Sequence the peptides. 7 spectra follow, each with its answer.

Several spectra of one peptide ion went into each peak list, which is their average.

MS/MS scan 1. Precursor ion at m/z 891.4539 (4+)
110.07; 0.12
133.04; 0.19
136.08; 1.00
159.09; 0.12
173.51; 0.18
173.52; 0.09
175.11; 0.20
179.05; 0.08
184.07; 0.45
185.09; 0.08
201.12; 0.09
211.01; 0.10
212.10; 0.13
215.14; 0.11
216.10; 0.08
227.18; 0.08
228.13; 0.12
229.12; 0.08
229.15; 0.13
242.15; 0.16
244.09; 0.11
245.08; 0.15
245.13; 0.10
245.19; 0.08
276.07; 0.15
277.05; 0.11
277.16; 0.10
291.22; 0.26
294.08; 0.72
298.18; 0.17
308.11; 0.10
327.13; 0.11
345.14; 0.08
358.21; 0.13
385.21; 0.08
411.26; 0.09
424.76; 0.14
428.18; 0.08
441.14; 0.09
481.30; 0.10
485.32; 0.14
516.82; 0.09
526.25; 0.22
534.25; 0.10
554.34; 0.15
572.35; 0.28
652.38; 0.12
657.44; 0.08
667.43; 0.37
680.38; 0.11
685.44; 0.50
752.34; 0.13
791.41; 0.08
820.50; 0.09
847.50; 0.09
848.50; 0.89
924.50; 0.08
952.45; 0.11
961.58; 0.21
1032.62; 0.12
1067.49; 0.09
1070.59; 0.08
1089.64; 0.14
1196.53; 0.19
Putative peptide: [iTRAQ4plex]-LINSLYLAGYEPSLLTWPFIIQTDQTFC[Carbamidomethyl]D
How sure: 0.90
Interpreted peaks:
110.07; 0.12 <?>
133.04; 0.19 <C(cam) immonium>
136.08; 1.00 <Y immonium>
159.09; 0.12 <W immonium>
173.51; 0.18 <?>
173.52; 0.09 <?>
175.11; 0.20 <?>
179.05; 0.08 <?>
184.07; 0.45 <?>
185.09; 0.08 <internal-PS>
201.12; 0.09 <internal-SL>
211.01; 0.10 <?>
212.10; 0.13 <?>
215.14; 0.11 <internal-LT>
216.10; 0.08 <internal-DQ-CO>
227.18; 0.08 <internal-LL>
228.13; 0.12 <internal-IN>
229.12; 0.08 <?>
229.15; 0.13 <?>
242.15; 0.16 <internal-IQ>
244.09; 0.11 <internal-DQ>
245.08; 0.15 <?>
245.13; 0.10 <internal-PF>
245.19; 0.08 <?>
276.07; 0.15 <y2-H2O>
277.05; 0.11 <?>
277.16; 0.10 <internal-LY>
291.22; 0.26 <?>
294.08; 0.72 <y2>
298.18; 0.17 <internal-PSL>
308.11; 0.10 <internal-FC[Carbamidomethyl]>
327.13; 0.11 <internal-QTD-H2O>
345.14; 0.08 <internal-QTD>
358.21; 0.13 <internal-PFI>
385.21; 0.08 <?>
411.26; 0.09 <internal-PSLL>
424.76; 0.14 <?>
428.18; 0.08 <?>
441.14; 0.09 <y3>
481.30; 0.10 <?>
485.32; 0.14 <b3>
516.82; 0.09 <?>
526.25; 0.22 <?>
534.25; 0.10 <?>
554.34; 0.15 <b4-H2O>
572.35; 0.28 <b4>
652.38; 0.12 <?>
657.44; 0.08 <a5>
667.43; 0.37 <b5-H2O>
680.38; 0.11 <?>
685.44; 0.50 <b5>
752.34; 0.13 <?>
791.41; 0.08 <?>
820.50; 0.09 <a6>
847.50; 0.09 <?>
848.50; 0.89 <b6>
924.50; 0.08 <?>
952.45; 0.11 <?>
961.58; 0.21 <b7>
1032.62; 0.12 <b8>
1067.49; 0.09 <?>
1070.59; 0.08 <?>
1089.64; 0.14 <b9>
1196.53; 0.19 <?>

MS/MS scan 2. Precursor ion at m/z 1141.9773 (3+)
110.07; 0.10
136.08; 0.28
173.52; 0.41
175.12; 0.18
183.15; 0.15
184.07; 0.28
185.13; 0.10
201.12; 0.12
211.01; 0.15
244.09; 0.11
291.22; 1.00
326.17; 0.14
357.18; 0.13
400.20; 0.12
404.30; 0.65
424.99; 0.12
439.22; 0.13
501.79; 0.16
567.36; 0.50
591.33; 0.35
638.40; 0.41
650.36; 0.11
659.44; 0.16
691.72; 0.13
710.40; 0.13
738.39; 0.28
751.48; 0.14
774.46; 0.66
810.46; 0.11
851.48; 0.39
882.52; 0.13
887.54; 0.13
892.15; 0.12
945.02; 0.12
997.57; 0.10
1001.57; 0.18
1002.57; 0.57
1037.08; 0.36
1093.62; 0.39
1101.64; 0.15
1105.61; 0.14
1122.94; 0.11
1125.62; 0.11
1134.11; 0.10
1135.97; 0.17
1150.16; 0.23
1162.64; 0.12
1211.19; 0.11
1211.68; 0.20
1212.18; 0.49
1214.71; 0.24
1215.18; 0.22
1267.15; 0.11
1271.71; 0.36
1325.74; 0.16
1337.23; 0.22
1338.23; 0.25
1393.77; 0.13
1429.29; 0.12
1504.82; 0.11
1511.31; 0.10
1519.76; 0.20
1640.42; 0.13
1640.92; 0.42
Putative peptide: [iTRAQ4plex]-K[iTRAQ4plex]LEDIDVLPYREELALIENMLAYLK[iTRAQ4plex]
How sure: 0.99
Interpreted peaks:
110.07; 0.10 <?>
136.08; 0.28 <Y immonium>
173.52; 0.41 <?>
175.12; 0.18 <?>
183.15; 0.15 <?>
184.07; 0.28 <?>
185.13; 0.10 <internal-LA>
201.12; 0.12 <?>
211.01; 0.15 <?>
244.09; 0.11 <internal-EN>
291.22; 1.00 <y1>
326.17; 0.14 <?>
357.18; 0.13 <internal-IEN>
400.20; 0.12 <?>
404.30; 0.65 <y2>
424.99; 0.12 <?>
439.22; 0.13 <?>
501.79; 0.16 <b6 2+>
567.36; 0.50 <y3>
591.33; 0.35 <?>
638.40; 0.41 <y4>
650.36; 0.11 <?>
659.44; 0.16 <b3>
691.72; 0.13 <?>
710.40; 0.13 <?>
738.39; 0.28 <?>
751.48; 0.14 <y5>
774.46; 0.66 <b4>
810.46; 0.11 <?>
851.48; 0.39 <?>
882.52; 0.13 <y6>
887.54; 0.13 <b5>
892.15; 0.12 <?>
945.02; 0.12 <b13 2+>
997.57; 0.10 <?>
1001.57; 0.18 <b14 2+>
1002.57; 0.57 <b6>
1037.08; 0.36 <b15 2+>
1093.62; 0.39 <b16 2+>
1101.64; 0.15 <b7>
1105.61; 0.14 <y17 2+>
1122.94; 0.11 <?>
1125.62; 0.11 <y8>
1134.11; 0.10 <?>
1135.97; 0.17 <precursor-H2O 3+>
1150.16; 0.23 <b17 2+>
1162.64; 0.12 <?>
1211.19; 0.11 <?>
1211.68; 0.20 <y19 2+>
1212.18; 0.49 <y19 2+ M+1>
1214.71; 0.24 <b8>
1215.18; 0.22 <?>
1267.15; 0.11 <?>
1271.71; 0.36 <b19 2+>
1325.74; 0.16 <y21 2+>
1337.23; 0.22 <b20 2+>
1338.23; 0.25 <?>
1393.77; 0.13 <b21 2+>
1429.29; 0.12 <b22 2+>
1504.82; 0.11 <?>
1511.31; 0.10 <?>
1519.76; 0.20 <?>
1640.42; 0.13 <?>
1640.92; 0.42 <?>

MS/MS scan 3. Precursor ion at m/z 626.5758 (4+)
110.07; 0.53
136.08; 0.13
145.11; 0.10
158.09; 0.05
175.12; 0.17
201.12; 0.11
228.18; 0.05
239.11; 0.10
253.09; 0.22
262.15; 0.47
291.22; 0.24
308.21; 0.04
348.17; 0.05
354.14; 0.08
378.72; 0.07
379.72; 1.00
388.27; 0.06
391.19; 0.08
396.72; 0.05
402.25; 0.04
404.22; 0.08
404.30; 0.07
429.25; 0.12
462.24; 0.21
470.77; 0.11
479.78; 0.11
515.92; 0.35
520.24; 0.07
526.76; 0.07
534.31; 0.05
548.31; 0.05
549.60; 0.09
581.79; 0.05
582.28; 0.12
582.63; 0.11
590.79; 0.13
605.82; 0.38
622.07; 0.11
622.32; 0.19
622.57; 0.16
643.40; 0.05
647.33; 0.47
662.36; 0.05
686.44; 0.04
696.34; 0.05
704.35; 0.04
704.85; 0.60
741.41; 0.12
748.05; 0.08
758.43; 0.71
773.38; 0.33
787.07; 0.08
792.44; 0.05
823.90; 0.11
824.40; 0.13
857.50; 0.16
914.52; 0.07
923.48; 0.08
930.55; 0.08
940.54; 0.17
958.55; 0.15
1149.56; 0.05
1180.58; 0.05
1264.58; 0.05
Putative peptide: [iTRAQ4plex]-LRGTADVTHDLQEMK[iTRAQ4plex]EESR
How sure: 0.99
Interpreted peaks:
110.07; 0.53 <H immonium>
136.08; 0.13 <?>
145.11; 0.10 <intact tag>
158.09; 0.05 <y1-NH3>
175.12; 0.17 <y1>
201.12; 0.11 <internal-VT>
228.18; 0.05 <?>
239.11; 0.10 <internal-TH>
253.09; 0.22 <internal-HD>
262.15; 0.47 <y2>
291.22; 0.24 <?>
308.21; 0.04 <?>
348.17; 0.05 <?>
354.14; 0.08 <internal-THD>
378.72; 0.07 <?>
379.72; 1.00 <b6 2+>
388.27; 0.06 <?>
391.19; 0.08 <y3>
396.72; 0.05 <y5 2+>
402.25; 0.04 <internal-K[iTRAQ4plex]E>
404.22; 0.08 <b10 3+>
404.30; 0.07 <?>
429.25; 0.12 <b7 2+>
462.24; 0.21 <y6 2+>
470.77; 0.11 <b8-H2O 2+>
479.78; 0.11 <b8 2+>
515.92; 0.35 <y11 3+>
520.24; 0.07 <y4>
526.76; 0.07 <y7 2+>
534.31; 0.05 <?>
548.31; 0.05 <b9 2+>
549.60; 0.09 <y12 3+>
581.79; 0.05 <y8-H2O 2+>
582.28; 0.12 <y8-NH3 2+>
582.63; 0.11 <y13 3+>
590.79; 0.13 <y8 2+>
605.82; 0.38 <b10 2+>
622.07; 0.11 <precursor-H2O 4+>
622.32; 0.19 <precursor-NH3 4+>
622.57; 0.16 <precursor-NH3 4+ M+1>
643.40; 0.05 <b5>
647.33; 0.47 <y9 2+>
662.36; 0.05 <b11 2+>
686.44; 0.04 <?>
696.34; 0.05 <y10-NH3 2+>
704.35; 0.04 <?>
704.85; 0.60 <y10 2+>
741.41; 0.12 <b6-NH3>
748.05; 0.08 <b17 3+>
758.43; 0.71 <b6>
773.38; 0.33 <y11 2+>
787.07; 0.08 <?>
792.44; 0.05 <y5>
823.90; 0.11 <y12 2+>
824.40; 0.13 <y12 2+ M+1>
857.50; 0.16 <b7>
914.52; 0.07 <?>
923.48; 0.08 <y6>
930.55; 0.08 <a8>
940.54; 0.17 <b8-H2O>
958.55; 0.15 <b8>
1149.56; 0.05 <?>
1180.58; 0.05 <y8>
1264.58; 0.05 <?>

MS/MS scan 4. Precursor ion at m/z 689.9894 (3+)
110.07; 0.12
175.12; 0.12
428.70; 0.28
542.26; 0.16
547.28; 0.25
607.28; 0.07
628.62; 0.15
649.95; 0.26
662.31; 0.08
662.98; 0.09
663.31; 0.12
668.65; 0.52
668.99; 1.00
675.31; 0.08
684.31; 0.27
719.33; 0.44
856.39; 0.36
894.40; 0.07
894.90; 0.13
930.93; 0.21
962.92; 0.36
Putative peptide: [iTRAQ4plex]-HGFHTM[Oxidation]NNLHGDGVSER
How sure: 0.90
Interpreted peaks:
110.07; 0.12 <H immonium>
175.12; 0.12 <y1>
428.70; 0.28 <y8 2+>
542.26; 0.16 <y10 2+>
547.28; 0.25 <y5>
607.28; 0.07 <?>
628.62; 0.15 <?>
649.95; 0.26 <?>
662.31; 0.08 <y6>
662.98; 0.09 <?>
663.31; 0.12 <?>
668.65; 0.52 <precursor-CH4SO 3+>
668.99; 1.00 <precursor-CH4SO 3+ M+1>
675.31; 0.08 <b10 2+>
684.31; 0.27 <precursor-NH3 3+>
719.33; 0.44 <y7>
856.39; 0.36 <y8>
894.40; 0.07 <?>
894.90; 0.13 <?>
930.93; 0.21 <?>
962.92; 0.36 <?>

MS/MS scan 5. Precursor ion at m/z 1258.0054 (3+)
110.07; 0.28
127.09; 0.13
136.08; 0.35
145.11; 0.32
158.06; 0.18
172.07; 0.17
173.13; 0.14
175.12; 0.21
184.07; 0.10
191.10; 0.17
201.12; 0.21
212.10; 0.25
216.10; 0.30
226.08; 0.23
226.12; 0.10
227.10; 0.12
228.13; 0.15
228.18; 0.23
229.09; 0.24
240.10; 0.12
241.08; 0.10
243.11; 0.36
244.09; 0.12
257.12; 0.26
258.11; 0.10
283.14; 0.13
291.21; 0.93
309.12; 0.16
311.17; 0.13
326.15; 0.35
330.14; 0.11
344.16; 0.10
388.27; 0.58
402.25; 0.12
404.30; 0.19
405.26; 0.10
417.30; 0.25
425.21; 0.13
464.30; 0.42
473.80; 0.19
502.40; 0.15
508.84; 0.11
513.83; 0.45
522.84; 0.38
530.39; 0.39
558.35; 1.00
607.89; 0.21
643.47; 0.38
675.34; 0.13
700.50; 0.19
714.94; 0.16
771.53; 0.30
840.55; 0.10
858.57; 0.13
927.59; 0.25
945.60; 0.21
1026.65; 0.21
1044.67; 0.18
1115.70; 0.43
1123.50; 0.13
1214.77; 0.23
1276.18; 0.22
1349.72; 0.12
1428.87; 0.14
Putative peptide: [iTRAQ4plex]-K[iTRAQ4plex]IIGASSVAVVDFGEDSAEK[iTRAQ4plex]DFLLSQNQTVTA
How sure: 0.90
Interpreted peaks:
110.07; 0.28 <?>
127.09; 0.13 <?>
136.08; 0.35 <?>
145.11; 0.32 <intact tag>
158.06; 0.18 <?>
172.07; 0.17 <?>
173.13; 0.14 <internal-LS-CO>
175.12; 0.21 <?>
184.07; 0.10 <?>
191.10; 0.17 <y2>
201.12; 0.21 <internal-LS>
212.10; 0.25 <?>
216.10; 0.30 <internal-SQ>
226.08; 0.23 <?>
226.12; 0.10 <?>
227.10; 0.12 <?>
228.13; 0.15 <?>
228.18; 0.23 <?>
229.09; 0.24 <?>
240.10; 0.12 <?>
241.08; 0.10 <?>
243.11; 0.36 <internal-QN>
244.09; 0.12 <?>
257.12; 0.26 <?>
258.11; 0.10 <?>
283.14; 0.13 <?>
291.21; 0.93 <?>
309.12; 0.16 <?>
311.17; 0.13 <?>
326.15; 0.35 <internal-NQT-H2O>
330.14; 0.11 <internal-SQN>
344.16; 0.10 <internal-NQT>
388.27; 0.58 <?>
402.25; 0.12 <internal-EK[iTRAQ4plex]>
404.30; 0.19 <?>
405.26; 0.10 <?>
417.30; 0.25 <b1>
425.21; 0.13 <?>
464.30; 0.42 <b7-H2O 2+>
473.80; 0.19 <?>
502.40; 0.15 <a2>
508.84; 0.11 <?>
513.83; 0.45 <b8-H2O 2+>
522.84; 0.38 <b8 2+>
530.39; 0.39 <b2>
558.35; 1.00 <b9 2+>
607.89; 0.21 <b10 2+>
643.47; 0.38 <b3>
675.34; 0.13 <?>
700.50; 0.19 <b4>
714.94; 0.16 <b12 2+>
771.53; 0.30 <b5>
840.55; 0.10 <b6-H2O>
858.57; 0.13 <b6>
927.59; 0.25 <b7-H2O>
945.60; 0.21 <b7>
1026.65; 0.21 <b8-H2O>
1044.67; 0.18 <b8>
1115.70; 0.43 <b9>
1123.50; 0.13 <?>
1214.77; 0.23 <b10>
1276.18; 0.22 <b21 2+>
1349.72; 0.12 <b22 2+>
1428.87; 0.14 <b12>

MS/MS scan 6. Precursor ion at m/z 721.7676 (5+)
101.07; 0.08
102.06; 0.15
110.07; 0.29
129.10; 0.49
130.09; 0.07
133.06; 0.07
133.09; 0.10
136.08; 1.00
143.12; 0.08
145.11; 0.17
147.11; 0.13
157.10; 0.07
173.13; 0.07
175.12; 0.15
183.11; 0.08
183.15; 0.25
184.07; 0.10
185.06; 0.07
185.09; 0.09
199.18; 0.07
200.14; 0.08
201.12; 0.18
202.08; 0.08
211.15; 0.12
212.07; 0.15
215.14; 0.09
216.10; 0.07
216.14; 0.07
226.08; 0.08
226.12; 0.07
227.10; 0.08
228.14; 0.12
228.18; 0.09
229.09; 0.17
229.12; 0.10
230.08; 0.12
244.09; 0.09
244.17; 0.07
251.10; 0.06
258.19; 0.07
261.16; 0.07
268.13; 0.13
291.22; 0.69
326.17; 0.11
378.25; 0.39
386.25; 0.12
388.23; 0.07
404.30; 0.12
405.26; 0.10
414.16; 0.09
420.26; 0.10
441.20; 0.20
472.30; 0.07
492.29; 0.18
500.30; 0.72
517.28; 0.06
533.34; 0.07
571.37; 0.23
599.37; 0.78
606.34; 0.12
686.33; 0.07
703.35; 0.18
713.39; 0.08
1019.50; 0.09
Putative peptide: [iTRAQ4plex]-LQNVPSNDNNGELLK[iTRAQ4plex]DEPIDDYINNNSK[iTRAQ4plex]
How sure: 0.90
Interpreted peaks:
101.07; 0.08 <Q immonium>
102.06; 0.15 <E immonium>
110.07; 0.29 <?>
129.10; 0.49 <?>
130.09; 0.07 <?>
133.06; 0.07 <?>
133.09; 0.10 <?>
136.08; 1.00 <Y immonium>
143.12; 0.08 <?>
145.11; 0.17 <intact tag>
147.11; 0.13 <?>
157.10; 0.07 <internal-PS-CO>
173.13; 0.07 <?>
175.12; 0.15 <?>
183.11; 0.08 <?>
183.15; 0.25 <internal-PI-CO>
184.07; 0.10 <internal-SN-H2O>
185.06; 0.07 <?>
185.09; 0.09 <internal-PS>
199.18; 0.07 <?>
200.14; 0.08 <internal-IN-CO>
201.12; 0.18 <internal-ID-CO>
202.08; 0.08 <internal-SN>
211.15; 0.12 <internal-PI>
212.07; 0.15 <?>
215.14; 0.09 <?>
216.10; 0.07 <?>
216.14; 0.07 <?>
226.08; 0.08 <?>
226.12; 0.07 <?>
227.10; 0.08 <internal-EP>
228.14; 0.12 <internal-IN>
228.18; 0.09 <?>
229.09; 0.17 <internal-NN>
229.12; 0.10 <internal-ID>
230.08; 0.12 <internal-ND>
244.09; 0.09 <?>
244.17; 0.07 <?>
251.10; 0.06 <?>
258.19; 0.07 <b1>
261.16; 0.07 <?>
268.13; 0.13 <?>
291.22; 0.69 <y1>
326.17; 0.11 <internal-PID>
378.25; 0.39 <y2>
386.25; 0.12 <b2>
388.23; 0.07 <internal-K[iTRAQ4plex]D>
404.30; 0.12 <?>
405.26; 0.10 <?>
414.16; 0.09 <internal-PSND>
420.26; 0.10 <?>
441.20; 0.20 <internal-PIDD>
472.30; 0.07 <a3>
492.29; 0.18 <y3>
500.30; 0.72 <b3>
517.28; 0.06 <internal-K[iTRAQ4plex]DE>
533.34; 0.07 <?>
571.37; 0.23 <a4>
599.37; 0.78 <b4>
606.34; 0.12 <y4>
686.33; 0.07 <?>
703.35; 0.18 <y5-NH3>
713.39; 0.08 <?>
1019.50; 0.09 <?>

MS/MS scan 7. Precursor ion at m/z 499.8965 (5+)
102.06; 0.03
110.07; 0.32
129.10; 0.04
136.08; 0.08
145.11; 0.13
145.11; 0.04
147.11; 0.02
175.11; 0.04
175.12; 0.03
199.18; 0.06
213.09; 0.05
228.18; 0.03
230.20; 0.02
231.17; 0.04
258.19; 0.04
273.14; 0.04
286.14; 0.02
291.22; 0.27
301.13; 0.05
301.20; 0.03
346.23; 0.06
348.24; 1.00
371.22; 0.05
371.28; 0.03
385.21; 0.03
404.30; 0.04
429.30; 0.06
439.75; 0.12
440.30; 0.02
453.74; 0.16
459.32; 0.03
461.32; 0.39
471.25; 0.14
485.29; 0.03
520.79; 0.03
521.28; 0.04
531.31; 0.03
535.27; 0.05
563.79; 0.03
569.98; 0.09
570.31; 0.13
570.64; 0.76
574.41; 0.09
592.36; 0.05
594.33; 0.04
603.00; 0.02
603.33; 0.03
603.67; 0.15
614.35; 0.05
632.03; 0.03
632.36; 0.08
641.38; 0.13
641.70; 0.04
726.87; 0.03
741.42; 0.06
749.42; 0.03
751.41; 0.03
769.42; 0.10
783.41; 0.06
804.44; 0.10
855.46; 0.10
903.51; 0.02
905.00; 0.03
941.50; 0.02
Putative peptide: [iTRAQ4plex]-LLC[Carbamidomethyl]THHYGVK[iTRAQ4plex]PDVILLGK[iTRAQ4plex]
How sure: 0.99
Interpreted peaks:
102.06; 0.03 <?>
110.07; 0.32 <H immonium>
129.10; 0.04 <?>
136.08; 0.08 <Y immonium>
145.11; 0.13 <intact tag>
145.11; 0.04 <?>
147.11; 0.02 <?>
175.11; 0.04 <?>
175.12; 0.03 <?>
199.18; 0.06 <?>
213.09; 0.05 <internal-PD>
228.18; 0.03 <?>
230.20; 0.02 <a1>
231.17; 0.04 <y3 2+>
258.19; 0.04 <b1>
273.14; 0.04 <internal-HY-CO>
286.14; 0.02 <?>
291.22; 0.27 <y1>
301.13; 0.05 <internal-HY>
301.20; 0.03 <?>
346.23; 0.06 <?>
348.24; 1.00 <y2>
371.22; 0.05 <?>
371.28; 0.03 <b2>
385.21; 0.03 <b5 2+>
404.30; 0.04 <?>
429.30; 0.06 <internal-GVK[iTRAQ4plex]>
439.75; 0.12 <?>
440.30; 0.02 <?>
453.74; 0.16 <b6 2+>
459.32; 0.03 <?>
461.32; 0.39 <y3>
471.25; 0.14 <?>
485.29; 0.03 <internal-K[iTRAQ4plex]PD>
520.79; 0.03 <?>
521.28; 0.04 <?>
531.31; 0.03 <b3>
535.27; 0.05 <b7 2+>
563.79; 0.03 <b8 2+>
569.98; 0.09 <?>
570.31; 0.13 <?>
570.64; 0.76 <b12 3+>
574.41; 0.09 <y4>
592.36; 0.05 <internal-YGVK[iTRAQ4plex]>
594.33; 0.04 <?>
603.00; 0.02 <?>
603.33; 0.03 <?>
603.67; 0.15 <b13 3+>
614.35; 0.05 <b4-H2O>
632.03; 0.03 <?>
632.36; 0.08 <b4>
641.38; 0.13 <?>
641.70; 0.04 <?>
726.87; 0.03 <?>
741.42; 0.06 <a5>
749.42; 0.03 <b10 2+>
751.41; 0.03 <b5-H2O>
769.42; 0.10 <b5>
783.41; 0.06 <?>
804.44; 0.10 <?>
855.46; 0.10 <b12 2+>
903.51; 0.02 <?>
905.00; 0.03 <b13 2+>
941.50; 0.02 <?>

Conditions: This one is from Plasmodium falciparum. Method used for fragmentation: HCD.